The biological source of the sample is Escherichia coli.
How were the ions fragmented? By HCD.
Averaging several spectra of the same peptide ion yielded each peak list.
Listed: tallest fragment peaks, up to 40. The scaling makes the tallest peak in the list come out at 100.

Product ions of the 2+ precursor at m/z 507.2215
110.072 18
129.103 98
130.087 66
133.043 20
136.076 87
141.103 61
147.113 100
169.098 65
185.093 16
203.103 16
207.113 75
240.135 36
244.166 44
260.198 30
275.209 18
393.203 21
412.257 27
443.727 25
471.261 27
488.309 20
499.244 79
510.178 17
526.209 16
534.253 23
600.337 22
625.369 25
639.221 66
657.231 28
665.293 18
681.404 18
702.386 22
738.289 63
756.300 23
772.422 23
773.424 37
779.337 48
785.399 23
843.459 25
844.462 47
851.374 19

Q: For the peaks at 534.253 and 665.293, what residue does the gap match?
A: That is a gap of 131.040, so it matches methionine (M) (residue mass 131.040).

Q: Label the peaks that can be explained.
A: y1 147.113 | y1-H2O 129.103 | immonium Y 136.076 | a2 207.113 | y1-NH3 130.087 | b7 738.289 | y7 779.337 | y5 534.253 | y6 665.293

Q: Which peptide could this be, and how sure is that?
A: AYNMSNGEK
ID confidence: 99%

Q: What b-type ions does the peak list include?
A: b7.

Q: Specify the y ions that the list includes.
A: y1, y5, y6 and y7.